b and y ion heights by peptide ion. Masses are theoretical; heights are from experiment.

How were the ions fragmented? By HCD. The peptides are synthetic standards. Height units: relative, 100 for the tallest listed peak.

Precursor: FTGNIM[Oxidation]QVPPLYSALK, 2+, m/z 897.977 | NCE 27
147.113 <2> [y1]
249.123 <2> [b2]
260.197 <2> [y2]
306.145 <1> [b3]
331.234 <1> [y3]
418.266 <4> [y4]
420.188 <6> [b4]
533.272 <7> [b5]
581.329 <4> [y5]
631.844 <2> [y11++]
680.307 <3> [b6]
688.386 <1> [y12++]
694.413 <1> [y6]
773.919 <1> [y14++]
791.466 <3> [y7]
808.366 <4> [b7]
824.442 <1> [y15++]
888.519 <100> [y8]
907.434 <15> [b8]
987.587 <12> [y9]
1004.487 <1> [b9]
1115.646 <8> [y10]
1214.624 <1> [b11]
1262.681 <15> [y11]
1375.765 <3> [y12]
1377.687 <1> [b12]
1489.808 <1> [y13]
1535.756 <1> [b14]
1546.830 <1> [y14]
1648.840 <1> [b15]

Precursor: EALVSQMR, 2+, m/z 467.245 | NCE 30
175.119 <6> [y1]
201.087 <17> [b2]
306.159 <4> [y2]
310.663 <2> [y5++]
314.171 <7> [b3]
434.218 <8> [y3]
521.250 <100> [y4]
620.318 <49> [y5]
733.403 <23> [y6]
804.440 <2> [y7]

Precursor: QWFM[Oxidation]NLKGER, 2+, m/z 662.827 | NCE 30
175.119 <62> [y1]
304.162 <7> [y2]
315.145 <28> [b2]
361.183 <79> [y3]
432.224 <8> [y7++]
462.214 <10> [b3]
489.278 <51> [y4]
505.758 <32> [y8++]
598.798 <32> [y9++]
602.362 <23> [y5]
716.405 <63> [y6]
863.440 <34> [y7]
1010.509 <100> [y8]

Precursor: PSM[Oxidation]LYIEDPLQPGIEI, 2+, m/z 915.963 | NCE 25
261.145 <3> [y2]
332.127 <2> [b3]
445.212 <5> [b4]
528.303 <100> [y5]
608.275 <9> [b5]
656.361 <6> [y6]
721.359 <13> [b6]
850.401 <11> [b7]
866.498 <8> [y8]
965.428 <17> [b8]
1175.565 <5> [b10]
1303.624 <41> [b11]
1570.782 <3> [b14]

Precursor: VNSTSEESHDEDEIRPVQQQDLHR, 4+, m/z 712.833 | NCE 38
175.119 <100> [y1]
214.119 <45> [b2]
301.151 <22> [b3]
312.178 <9> [y2]
425.262 <72> [y3]
540.289 <10> [y4]
672.328 <33> [y16+++]
695.389 <50> [y11++]
701.339 <17> [y17+++]
759.910 <41> [y12++]
796.406 <12> [y6]
816.378 <25> [y20+++]
817.424 <31> [y13++]
881.945 <32> [y14++]
939.459 <57> [y15++]
1007.988 <31> [y16++]
1051.504 <39> [y17++]
1120.586 <21> [y9]

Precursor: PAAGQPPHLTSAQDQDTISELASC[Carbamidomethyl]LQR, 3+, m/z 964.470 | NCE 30
169.097 <28> [b2]
175.119 <18> [y1]
240.134 <24> [b3]
297.156 <11> [b4]
303.178 <9> [y2]
332.166 <2> [y5++]
378.693 <5> [b8++]
416.262 <8> [y3]
425.214 <52> [b5]
485.759 <3> [b10++]
522.267 <5> [b6]
529.275 <3> [b11++]
564.793 <2> [b12++]
576.292 <13> [y4]
628.823 <4> [b13++]
663.324 <48> [y5]
686.336 <17> [b14++]
734.361 <59> [y6]
750.365 <5> [b15++]
756.379 <10> [b8]
807.879 <18> [b16++]
818.386 <2> [y14++]
847.445 <39> [y7]
858.403 <13> [b17++]
869.463 <13> [b9]
914.945 <3> [b18++]
958.461 <4> [b19++]
970.510 <8> [b10]
976.488 <29> [y8]
1057.542 <6> [b11]
1063.520 <100> [y9]
1128.580 <7> [b12]
1137.045 <4> [y20++]
1176.604 <24> [y10]
1234.098 <8> [y22++]
1256.638 <5> [b13]
1277.652 <17> [y11]
1371.665 <6> [b14]
1392.679 <9> [y12]
1520.737 <5> [y13]

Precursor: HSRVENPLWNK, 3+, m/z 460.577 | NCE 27
147.113 <30> [y1]
191.103 <3> [b3++]
225.098 <4> [b2]
240.638 <2> [b4++]
261.156 <26> [y2]
305.159 <11> [b5++]
329.190 <15> [y5++]
362.180 <56> [b6++]
381.199 <1> [b3]
410.707 <100> [b7++]
447.235 <24> [y3]
467.249 <93> [b8++]
480.268 <1> [b4]
560.288 <39> [b9++]
578.317 <5> [y9++]
609.310 <14> [b5]
617.310 <23> [b10++]
621.833 <59> [y10++]
657.372 <17> [y5]
723.353 <40> [b6]
771.415 <2> [y6]
900.457 <1> [y7]
933.490 <33> [b8]
1119.569 <1> [b9]

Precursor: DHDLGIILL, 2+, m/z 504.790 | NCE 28
132.102 <20> [y1]
245.186 <39> [y2]
253.093 <3> [b2]
326.158 <1> [b6++]
358.270 <1> [y3]
368.120 <5> [b3]
382.701 <3> [b7++]
439.243 <1> [b8++]
481.204 <8> [b4]
538.226 <21> [b5]
651.310 <96> [b6]
764.394 <100> [b7]
877.478 <17> [b8]

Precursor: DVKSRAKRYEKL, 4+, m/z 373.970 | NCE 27
132.102 <5> [y1]
215.103 <3> [b2]
260.197 <1> [y2]
293.669 <1> [b5++]
314.526 <1> [b8+++]
354.706 <1> [y5++]
355.217 <1> [y8+++]
384.228 <17> [y9+++]
411.895 <1> [b10+++]
426.926 <100> [y10+++]
454.272 <4> [y7++]
454.593 <13> [b11+++]
459.949 <16> [y11+++]
575.838 <3> [y9++]
617.339 <2> [b10++]
639.886 <2> [y10++]

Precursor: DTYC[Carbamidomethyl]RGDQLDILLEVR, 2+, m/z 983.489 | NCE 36
175.119 <51> [y1]
217.082 <5> [b2]
274.187 <99> [y2]
380.145 <3> [b3]
403.230 <12> [y3]
516.314 <12> [y4]
555.238 <3> [b9++]
612.751 <15> [b10++]
629.398 <17> [y5]
669.293 <12> [b11++]
696.277 <15> [b5]
713.904 <4> [y12++]
742.482 <91> [y6]
753.298 <11> [b6]
857.509 <23> [y7]
868.325 <50> [b7]
875.451 <4> [y14++]
925.975 <100> [y15++]
970.593 <14> [y8]
996.384 <4> [b8]
1098.652 <43> [y9]
1109.468 <17> [b9]
1213.679 <4> [y10]
1224.495 <92> [b10]
1270.700 <42> [y11]
1337.579 <18> [b11]
1450.663 <8> [b12]
1692.790 <8> [b14]

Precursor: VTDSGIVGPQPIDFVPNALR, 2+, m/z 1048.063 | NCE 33
175.119 <7> [y1]
201.123 <4> [b2]
288.203 <3> [y2]
316.150 <4> [b3]
359.240 <1> [y3]
403.182 <4> [b4]
460.204 <17> [b5]
570.336 <54> [y5]
571.322 <11> [y10++]
573.288 <23> [b6]
669.404 <8> [y6]
672.356 <6> [b7]
683.878 <3> [y12++]
712.388 <3> [y13++]
729.378 <4> [b8]
761.922 <3> [y14++]
816.473 <28> [y7]
931.500 <17> [y8]
1044.584 <4> [y9]
1141.636 <64> [y10]
1269.695 <2> [y11]
1366.748 <44> [y12]
1423.769 <100> [y13]
1522.838 <35> [y14]
1635.922 <2> [y15]
1692.943 <2> [y16]